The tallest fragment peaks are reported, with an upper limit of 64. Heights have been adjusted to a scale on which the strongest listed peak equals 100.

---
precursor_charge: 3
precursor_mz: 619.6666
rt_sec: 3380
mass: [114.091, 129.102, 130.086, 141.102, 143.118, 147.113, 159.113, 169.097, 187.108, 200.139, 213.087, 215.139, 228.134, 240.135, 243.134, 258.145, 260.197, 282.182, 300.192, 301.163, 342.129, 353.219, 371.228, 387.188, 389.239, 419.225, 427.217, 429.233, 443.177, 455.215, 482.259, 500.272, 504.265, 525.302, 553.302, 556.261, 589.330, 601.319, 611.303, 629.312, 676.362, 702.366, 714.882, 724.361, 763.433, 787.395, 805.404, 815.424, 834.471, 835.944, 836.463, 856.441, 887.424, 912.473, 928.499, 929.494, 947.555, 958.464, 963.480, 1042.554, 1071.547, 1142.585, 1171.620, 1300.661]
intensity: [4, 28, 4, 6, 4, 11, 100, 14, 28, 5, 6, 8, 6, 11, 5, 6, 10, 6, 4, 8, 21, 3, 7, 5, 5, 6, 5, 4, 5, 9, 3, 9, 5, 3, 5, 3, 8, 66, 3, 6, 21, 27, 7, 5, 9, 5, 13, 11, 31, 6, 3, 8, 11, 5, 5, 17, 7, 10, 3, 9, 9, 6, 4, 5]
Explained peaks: 129.102 = y1-H2O, 130.086 = y1-NH3, 147.113 = y1, 159.113 = a2, 169.097 = b2-H2O, 187.108 = b2, 200.139 = int(IN-CO), 213.087 = int(PD), 215.139 = int(LT), 228.134 = int(IN), 240.135 = int(EK-H2O), 243.134 = int(IE), 258.145 = int(EK), 260.197 = y2, 282.182 = b3-H2O, 300.192 = b3, 301.163 = y5(2+), 342.129 = int(PDE), 371.228 = y3-H2O, 387.188 = int(EKE), 389.239 = y3, 427.217 = int(LTPD), 429.233 = b4, 443.177 = int(TPDE), 455.215 = int(PDEI), 500.272 = int(IEKE), 504.265 = y4, 601.319 = y5, 702.366 = y6, 714.882 = y12(2+), 835.944 = y14(2+), 912.473 = y8-NH3, 928.499 = b8, 929.494 = y8, 1171.620 = y10, 1300.661 = y11
Potential peptides:
- SVIEKEEINLTPDEIK: near certain, 99%
Mods: none
Molecular formula: C81H137N19O30
Theoretical neutral mass: 1855.9779 Da
Explained intensity: 68%
Bond coverage: 12 of 15
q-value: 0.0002

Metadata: Proteins were digested with trypsin. The fragmentation method was HCD, and the measurements were made on Orbitrap Exploris 480.